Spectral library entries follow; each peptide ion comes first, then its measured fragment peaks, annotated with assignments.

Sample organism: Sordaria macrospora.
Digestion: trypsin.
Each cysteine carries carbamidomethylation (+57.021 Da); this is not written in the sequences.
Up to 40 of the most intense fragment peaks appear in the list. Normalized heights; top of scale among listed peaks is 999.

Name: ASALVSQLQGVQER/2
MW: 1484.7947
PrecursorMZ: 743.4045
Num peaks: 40
157.134 19 int AL-CO
159.077 15 b2
167.081 35
175.119 52 y1
185.129 32 int AL
185.165 29
196.838 25
212.103 294 b3-H2O
216.097 26 int SQ
230.114 203 b3
272.159 40 int SAL
284.161 29
284.198 18 int ALV
298.176 20
304.161 36 y2
311.170 43 int SQL-H2O
315.202 170 a4
325.187 18 b4-H2O
329.181 49 int SQL
343.197 223 b4
353.217 43
371.227 34 int SALV
397.240 36
412.218 32
414.267 56 a5
424.256 25 b5-H2O
432.221 114 y3
442.265 68 b5
531.290 29 y4
588.311 277 y5
699.339 49 y6-NH3
716.367 258 y6
829.448 282 y7
940.483 35 y8-NH3
957.510 174 y8
1026.519 67 y9-H2O
1044.541 999 y9
1126.588 26 y10-NH3
1143.606 416 y10
1256.681 34 y11
ID confidence: confident

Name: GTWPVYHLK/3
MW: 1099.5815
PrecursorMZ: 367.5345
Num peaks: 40
84.081 118 immonium K-NH3
86.060 190
86.097 222 immonium L/I
96.045 67
110.071 152 immonium H
113.071 227
120.081 82
129.102 118 y1-H2O
130.065 106
130.086 82 y1-NH3
132.081 168
136.076 101 immonium Y
147.113 114 y1
158.060 49
159.077 188 b2
159.091 999 immonium W
169.133 198 int PV-CO
170.060 412
187.087 59
197.128 73 int PV
233.164 52
251.150 100 int HL
260.140 60
260.197 82 y2
261.155 374
301.129 144 int YH
327.145 73 b3-H2O
378.723 205 y6²⁺
397.255 112 y3
400.198 87 int VYH
414.213 100 int YHL
428.195 48
463.250 83 y7-NH3²⁺
469.255 49
474.266 89
497.251 90 int PVYH
560.319 332 y4
610.330 93 int PVYHL
659.386 197 y5
756.440 238 y6
ID confidence: confident

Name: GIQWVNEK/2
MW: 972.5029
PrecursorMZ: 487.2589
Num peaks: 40
70.064 603
72.081 396 immonium V
84.045 117 immonium E-H2O
84.081 104 immonium K-NH3
86.097 436 immonium L/I
101.071 334 immonium Q
129.102 244 y1-H2O
130.086 76 y1-NH3
143.118 999 a2
147.112 120 y1
149.103 57
155.082 202
157.134 427
171.113 386 b2
173.128 91
175.118 57
185.128 115
226.119 130
254.150 42
276.154 39 y2
299.171 44 b3
303.177 654
373.177 73 y3-NH3
390.196 245 y3
393.701 64
395.694 283
472.288 285
489.267 87 y4
565.271 81
571.356 81
636.308 146
672.402 216
675.344 62 y5
676.354 176
693.331 454
743.433 68
786.377 97 y6-NH3
790.387 214
804.408 50
979.529 156
ID confidence: confident